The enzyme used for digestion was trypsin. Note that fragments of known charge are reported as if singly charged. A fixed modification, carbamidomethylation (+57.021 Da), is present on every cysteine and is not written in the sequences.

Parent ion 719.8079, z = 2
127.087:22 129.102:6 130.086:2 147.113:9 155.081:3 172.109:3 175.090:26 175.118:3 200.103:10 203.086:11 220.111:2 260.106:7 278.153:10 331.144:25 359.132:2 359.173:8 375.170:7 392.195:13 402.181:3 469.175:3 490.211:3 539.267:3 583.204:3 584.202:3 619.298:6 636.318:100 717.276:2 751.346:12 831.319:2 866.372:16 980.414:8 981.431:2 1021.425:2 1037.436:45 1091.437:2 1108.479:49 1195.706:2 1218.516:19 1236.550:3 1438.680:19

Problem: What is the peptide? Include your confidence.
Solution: AMQAGNDDPFNMK
Probability: 99%

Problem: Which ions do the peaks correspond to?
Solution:
mz,ion
129.10,y1-H2O
130.09,y1-NH3
147.11,y1
172.11,int. QA-CO
175.09,a2
200.10,int. QA
203.09,b2
260.11,int. MQ
278.15,y2
331.14,b3
359.17,int. PFN
375.17,y3-NH3
392.20,y3
402.18,b4
490.21,int. PFNM
539.27,y4
636.32,y5
751.35,y6
866.37,y7
980.41,y8
1037.44,y9
1108.48,y10
1218.52,y11-H2O